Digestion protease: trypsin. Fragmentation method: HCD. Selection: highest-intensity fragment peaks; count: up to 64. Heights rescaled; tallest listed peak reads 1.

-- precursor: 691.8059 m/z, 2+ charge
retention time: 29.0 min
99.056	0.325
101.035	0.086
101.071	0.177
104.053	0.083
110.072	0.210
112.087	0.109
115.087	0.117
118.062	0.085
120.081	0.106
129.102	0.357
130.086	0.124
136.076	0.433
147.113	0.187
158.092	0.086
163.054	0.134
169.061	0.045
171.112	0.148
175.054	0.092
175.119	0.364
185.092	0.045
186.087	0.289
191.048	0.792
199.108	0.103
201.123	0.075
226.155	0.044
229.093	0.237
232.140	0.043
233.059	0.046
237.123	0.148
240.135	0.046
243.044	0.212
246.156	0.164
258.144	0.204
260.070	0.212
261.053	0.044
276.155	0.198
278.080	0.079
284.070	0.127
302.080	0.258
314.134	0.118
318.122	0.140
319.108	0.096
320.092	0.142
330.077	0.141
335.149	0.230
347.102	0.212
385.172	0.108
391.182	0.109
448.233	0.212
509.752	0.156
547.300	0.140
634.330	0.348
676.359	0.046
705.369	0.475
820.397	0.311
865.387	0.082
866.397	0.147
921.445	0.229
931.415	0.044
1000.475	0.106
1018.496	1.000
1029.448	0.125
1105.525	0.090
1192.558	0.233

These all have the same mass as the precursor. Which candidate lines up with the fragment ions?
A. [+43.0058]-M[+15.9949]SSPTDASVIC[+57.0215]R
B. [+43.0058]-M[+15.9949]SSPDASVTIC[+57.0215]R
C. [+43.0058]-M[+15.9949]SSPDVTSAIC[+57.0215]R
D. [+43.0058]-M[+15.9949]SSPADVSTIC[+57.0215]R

A.

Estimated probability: 99%
What each peak is:
- 104.053: imm M
- 112.087: imm R-NH3
- 158.092: y1-NH3
- 163.054: a1
- 171.112: int(PT-CO)
- 175.119: y1
- 185.092: int(SP)
- 191.048: b1
- 199.108: int(PT)
- 240.135: int(ASV-H2O)
- 258.144: int(ASV)
- 260.070: b2-H2O
- 278.080: b2
- 314.134: int(PTD)
- 318.122: y2-NH3
- 335.149: y2
- 347.102: b3-H2O
- 385.172: int(PTDA)
- 448.233: y3
- 509.752: y9^2
- 547.300: y4
- 634.330: y5
- 705.369: y6
- 820.397: y7
- 921.445: y8
- 1018.496: y9
- 1105.525: y10
- 1192.558: y11